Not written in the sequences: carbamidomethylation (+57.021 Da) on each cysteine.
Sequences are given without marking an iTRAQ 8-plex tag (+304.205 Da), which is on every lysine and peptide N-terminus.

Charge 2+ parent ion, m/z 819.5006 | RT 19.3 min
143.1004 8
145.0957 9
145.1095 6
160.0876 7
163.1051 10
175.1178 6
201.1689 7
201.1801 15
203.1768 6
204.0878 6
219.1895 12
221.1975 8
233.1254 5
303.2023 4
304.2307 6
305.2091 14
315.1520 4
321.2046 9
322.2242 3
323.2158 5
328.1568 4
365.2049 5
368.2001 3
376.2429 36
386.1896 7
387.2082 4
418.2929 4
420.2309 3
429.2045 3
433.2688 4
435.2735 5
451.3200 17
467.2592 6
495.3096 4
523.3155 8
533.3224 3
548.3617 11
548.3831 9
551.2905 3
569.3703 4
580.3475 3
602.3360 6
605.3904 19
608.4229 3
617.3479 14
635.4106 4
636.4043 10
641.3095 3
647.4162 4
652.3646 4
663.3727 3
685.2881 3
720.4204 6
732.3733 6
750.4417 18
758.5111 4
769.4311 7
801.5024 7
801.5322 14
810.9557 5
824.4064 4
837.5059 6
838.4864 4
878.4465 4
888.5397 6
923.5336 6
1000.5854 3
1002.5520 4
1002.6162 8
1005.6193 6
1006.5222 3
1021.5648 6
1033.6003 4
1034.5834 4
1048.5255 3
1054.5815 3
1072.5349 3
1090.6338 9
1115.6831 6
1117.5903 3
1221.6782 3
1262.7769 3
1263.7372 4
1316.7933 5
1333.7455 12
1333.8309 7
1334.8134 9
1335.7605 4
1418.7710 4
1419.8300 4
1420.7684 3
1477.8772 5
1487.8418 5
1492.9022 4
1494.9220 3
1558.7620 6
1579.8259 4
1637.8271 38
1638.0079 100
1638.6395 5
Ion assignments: 305.2091 = cleaved tag; 376.2429 = b1; 451.3200 = y1; 523.3155 = b2; 548.3617 = y2; 605.3904 = y3; 636.4043 = b3; 750.4417 = b4; 801.5024 = y5; 888.5397 = y6; 1033.6003 = b7; 1090.6338 = b8; 1115.6831 = y8
Leading candidate: AFLNSPVGPK
How sure: very high
Mods: only the fixed ones
Chemical formula: C62[13C]14H124N18[15N]2O19
Bonds covered: 8 of 9
Observed mass: 1636.987 Da
Stretches of unproven order: P6-V7

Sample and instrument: Species of origin: Arachis hypogaea. Conditions of this sample: run type: fraction series; material: shell; extract: high-pH reversed-phase peptide fraction; itraq channels: mixed treatment conditions. Digested with trypsin. Instrument used: TripleTOF 5600.